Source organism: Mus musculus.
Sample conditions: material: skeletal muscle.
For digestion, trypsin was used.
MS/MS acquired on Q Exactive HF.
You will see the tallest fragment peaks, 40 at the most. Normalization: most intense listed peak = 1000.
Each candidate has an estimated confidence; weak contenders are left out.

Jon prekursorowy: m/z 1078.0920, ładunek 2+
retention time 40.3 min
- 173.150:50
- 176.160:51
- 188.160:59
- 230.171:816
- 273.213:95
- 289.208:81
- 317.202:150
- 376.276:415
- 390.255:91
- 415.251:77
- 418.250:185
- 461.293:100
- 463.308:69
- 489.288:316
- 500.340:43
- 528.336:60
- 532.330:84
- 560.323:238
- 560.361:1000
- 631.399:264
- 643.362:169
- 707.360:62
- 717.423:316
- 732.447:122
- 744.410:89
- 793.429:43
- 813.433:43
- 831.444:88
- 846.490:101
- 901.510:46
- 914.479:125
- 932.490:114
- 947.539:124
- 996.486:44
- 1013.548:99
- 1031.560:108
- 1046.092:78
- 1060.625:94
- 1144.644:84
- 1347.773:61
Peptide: [+229.1629]-STAAM[+15.9949]TSTVLTNTAPSK[+229.1629] (prob. 99%)
Modifications: a TMT 6/10/11-plex tag on the N-terminus, oxidation on M5 and a TMT 6/10/11-plex tag on K17
Mass error: +4.0 ppm
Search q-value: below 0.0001
Protein match: Mitochondrial antiviral-signaling protein (Mavs, Q8VCF0)
Taxon: Mus musculus
Residues the ladder does not order: S7-T8
Assignments:
* 230.171 = tag ion
* 289.208 = a(1)+
* 317.202 = b(1)+
* 376.276 = y(1)+
* 390.255 = a(2)+
* 418.250 = b(2)+
* 461.293 = a(3)+
* 463.308 = y(2)+
* 489.288 = b(3)+
* 532.330 = a(4)+
* 560.323 = b(4)+
* 560.361 = y(3)+
* 631.399 = y(4)+
* 643.362 = b(5)-CH4SO+
* 707.360 = b(5)+
* 732.447 = y(5)+
* 744.410 = b(6)-CH4SO+
* 831.444 = b(7)-CH4SO+
* 846.490 = y(6)+
* 932.490 = b(8)-CH4SO+
* 947.539 = y(7)+
* 996.486 = b(8)+
* 1031.560 = b(9)-CH4SO+
* 1046.092 = prec-CH4SO++
* 1060.625 = y(8)+
* 1144.644 = b(10)-CH4SO+
* 1347.773 = y(11)+